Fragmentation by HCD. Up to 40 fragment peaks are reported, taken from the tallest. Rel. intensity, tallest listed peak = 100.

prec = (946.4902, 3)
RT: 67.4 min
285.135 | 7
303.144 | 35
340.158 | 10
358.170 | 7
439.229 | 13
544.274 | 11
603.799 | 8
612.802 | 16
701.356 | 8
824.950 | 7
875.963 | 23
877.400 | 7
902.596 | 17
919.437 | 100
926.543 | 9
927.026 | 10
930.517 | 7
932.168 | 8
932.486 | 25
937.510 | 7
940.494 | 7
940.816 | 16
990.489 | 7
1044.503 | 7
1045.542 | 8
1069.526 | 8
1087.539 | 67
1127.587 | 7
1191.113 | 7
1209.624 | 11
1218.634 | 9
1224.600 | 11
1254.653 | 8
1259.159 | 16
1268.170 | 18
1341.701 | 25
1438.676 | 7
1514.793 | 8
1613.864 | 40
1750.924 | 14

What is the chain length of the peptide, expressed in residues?
25 amino acid residues.

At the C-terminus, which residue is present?
Histidine (H)

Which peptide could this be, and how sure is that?
[+43.0058]-LNSVQSSERPLFLVHPIEGSTTVFH, probability 99%

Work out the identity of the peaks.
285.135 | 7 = y2-H2O
303.144 | 35 = y2
340.158 | 10 = b3-H2O
358.170 | 7 = b3
439.229 | 13 = b4-H2O
544.274 | 11 = y10^2
603.799 | 8 = y11-H2O^2
612.802 | 16 = y11^2
701.356 | 8 = b12^2
824.950 | 7 = unassigned
875.963 | 23 = b15^2
877.400 | 7 = y8
902.596 | 17 = unassigned
919.437 | 100 = unassigned
926.543 | 9 = unassigned
927.026 | 10 = unassigned
930.517 | 7 = unassigned
932.168 | 8 = unassigned
932.486 | 25 = unassigned
937.510 | 7 = unassigned
940.494 | 7 = parent-H2O^3
940.816 | 16 = parent-NH3^3
990.489 | 7 = y9
1044.503 | 7 = b9
1045.542 | 8 = b18^2
1069.526 | 8 = y10-H2O
1087.539 | 67 = y10
1127.587 | 7 = unassigned
1191.113 | 7 = y21^2
1209.624 | 11 = b22-H2O^2
1218.634 | 9 = b22^2
1224.600 | 11 = y11
1254.653 | 8 = b11
1259.159 | 16 = b23-H2O^2
1268.170 | 18 = b23^2
1341.701 | 25 = b24^2
1438.676 | 7 = unassigned
1514.793 | 8 = b13
1613.864 | 40 = b14
1750.924 | 14 = b15

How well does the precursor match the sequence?
Since the calculated m/z is 946.4909, the error works out to -0.7 ppm.

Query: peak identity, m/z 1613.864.
m/z 1613.864, ion b14, the first 14 residues (LNSVQSSERPLFLV), charge 1+.

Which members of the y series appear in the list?
y2, y8, y9, y10, y11 and y21.

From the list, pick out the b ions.
b3, b9, b11, b12, b13, b14, b15, b18, b22, b23 and b24.